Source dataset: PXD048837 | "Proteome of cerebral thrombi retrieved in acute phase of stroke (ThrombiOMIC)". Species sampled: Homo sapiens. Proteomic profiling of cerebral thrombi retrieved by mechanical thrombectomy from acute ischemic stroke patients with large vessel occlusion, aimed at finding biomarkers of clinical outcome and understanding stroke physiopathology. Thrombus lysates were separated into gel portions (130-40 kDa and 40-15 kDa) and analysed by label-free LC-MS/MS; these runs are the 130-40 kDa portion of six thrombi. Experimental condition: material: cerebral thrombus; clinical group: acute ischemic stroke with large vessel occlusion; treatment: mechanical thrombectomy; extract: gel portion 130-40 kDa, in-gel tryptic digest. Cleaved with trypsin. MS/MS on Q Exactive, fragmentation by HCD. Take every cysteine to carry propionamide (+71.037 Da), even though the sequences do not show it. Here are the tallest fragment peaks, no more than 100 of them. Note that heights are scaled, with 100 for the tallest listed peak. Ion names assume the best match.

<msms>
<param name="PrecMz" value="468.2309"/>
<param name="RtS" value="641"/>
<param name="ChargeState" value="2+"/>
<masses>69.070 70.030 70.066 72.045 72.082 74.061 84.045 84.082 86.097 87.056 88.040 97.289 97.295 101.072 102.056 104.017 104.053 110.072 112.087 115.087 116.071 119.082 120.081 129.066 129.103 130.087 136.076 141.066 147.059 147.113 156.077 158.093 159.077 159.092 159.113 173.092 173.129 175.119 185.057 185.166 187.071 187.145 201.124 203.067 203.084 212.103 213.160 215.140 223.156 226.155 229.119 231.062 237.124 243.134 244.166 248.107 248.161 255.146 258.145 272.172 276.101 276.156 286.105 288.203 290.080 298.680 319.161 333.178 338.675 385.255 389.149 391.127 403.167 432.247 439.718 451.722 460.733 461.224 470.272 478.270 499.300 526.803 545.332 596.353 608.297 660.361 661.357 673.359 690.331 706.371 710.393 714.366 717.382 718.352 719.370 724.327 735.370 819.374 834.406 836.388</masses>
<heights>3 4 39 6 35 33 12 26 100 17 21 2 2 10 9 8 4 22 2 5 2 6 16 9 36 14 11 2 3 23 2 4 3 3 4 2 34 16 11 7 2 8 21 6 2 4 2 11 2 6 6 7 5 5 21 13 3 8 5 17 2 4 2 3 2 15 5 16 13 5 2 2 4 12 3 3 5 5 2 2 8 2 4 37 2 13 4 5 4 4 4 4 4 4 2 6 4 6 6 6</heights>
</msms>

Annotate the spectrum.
{"72.082": "immonium V", "74.061": "a1", "84.045": "immonium E-18", "84.082": "immonium K-17", "86.097": "immonium L/I", "88.040": "immonium D", "102.056": "immonium E", "129.103": "y1-18", "130.087": "y1-17", "147.113": "y1", "248.107": "a2", "258.145": "y2-18", "276.101": "b2", "276.156": "y2", "333.178": "y3", "391.127": "b3", "403.167": "internal CDL", "432.247": "y4", "545.332": "y5", "660.361": "y6", "834.406": "y7"}

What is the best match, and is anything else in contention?
- TCDLVGEK (high, 99%)

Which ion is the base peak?
At m/z 86.097 the ion is immonium L/I, which denotes the immonium ion of leucine or isoleucine.